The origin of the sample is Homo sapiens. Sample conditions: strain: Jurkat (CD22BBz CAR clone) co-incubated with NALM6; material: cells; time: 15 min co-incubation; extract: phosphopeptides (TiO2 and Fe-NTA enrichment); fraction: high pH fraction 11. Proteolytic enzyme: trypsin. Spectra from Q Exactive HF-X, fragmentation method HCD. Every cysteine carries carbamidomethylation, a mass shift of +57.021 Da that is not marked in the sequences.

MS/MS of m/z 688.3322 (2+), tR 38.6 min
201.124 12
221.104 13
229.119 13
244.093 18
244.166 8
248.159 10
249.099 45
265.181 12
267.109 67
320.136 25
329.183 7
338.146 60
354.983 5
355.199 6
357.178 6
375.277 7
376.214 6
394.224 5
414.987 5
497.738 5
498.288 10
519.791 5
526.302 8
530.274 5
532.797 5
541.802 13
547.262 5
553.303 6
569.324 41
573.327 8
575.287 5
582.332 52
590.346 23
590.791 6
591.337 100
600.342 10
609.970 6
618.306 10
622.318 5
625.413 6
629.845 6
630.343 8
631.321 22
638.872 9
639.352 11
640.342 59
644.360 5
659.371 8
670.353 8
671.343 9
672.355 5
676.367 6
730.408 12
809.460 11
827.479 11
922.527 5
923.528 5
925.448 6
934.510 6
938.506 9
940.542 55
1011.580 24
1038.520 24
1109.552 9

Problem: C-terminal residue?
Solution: K (lysine).

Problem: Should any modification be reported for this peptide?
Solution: Yes. What should be reported: phosphorylation on S7 and a SILAC label on K12.

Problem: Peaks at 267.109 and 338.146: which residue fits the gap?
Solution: That is a gap of 71.037, so it matches alanine (A) (residue mass 71.037).

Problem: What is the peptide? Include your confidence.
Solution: {"EHAPLAS(+79.97)PVENK(+4.03)": "99%"}

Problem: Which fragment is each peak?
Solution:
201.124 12 int VE-CO
221.104 13 ?
229.119 13 int VE
244.093 18 int EN
244.166 8 ?
248.159 10 ?
249.099 45 b2-H2O+
265.181 12 y2+
267.109 67 b2+
320.136 25 b3-H2O+
329.183 7 ?
338.146 60 b3+
354.983 5 ?
355.199 6 ?
357.178 6 ?
375.277 7 ?
376.214 6 y3-H2O+
394.224 5 y3+
414.987 5 ?
497.738 5 ?
498.288 10 ?
519.791 5 ?
526.302 8 ?
530.274 5 b5-H2O+
532.797 5 ?
541.802 13 ?
547.262 5 ?
553.303 6 ?
569.324 41 ?
573.327 8 ?
575.287 5 ?
582.332 52 ?
590.346 23 y5+
590.791 6 ?
591.337 100 ?
600.342 10 ?
609.970 6 ?
618.306 10 ?
622.318 5 ?
625.413 6 ?
629.845 6 ?
630.343 8 ?
631.321 22 ?
638.872 9 ?
639.352 11 ?
640.342 59 ?
644.360 5 ?
659.371 8 y6-H3PO4+
670.353 8 ?
671.343 9 ?
672.355 5 ?
676.367 6 ?
730.408 12 y7-H3PO4+
809.460 11 ?
827.479 11 ?
922.527 5 ?
923.528 5 ?
925.448 6 ?
934.510 6 ?
938.506 9 ?
940.542 55 y9-H3PO4+
1011.580 24 y10-H3PO4+
1038.520 24 y9+
1109.552 9 y10+

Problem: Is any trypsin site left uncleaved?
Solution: Missed cleavages: none.

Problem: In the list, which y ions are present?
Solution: y2, y3, y5, y9 and y10.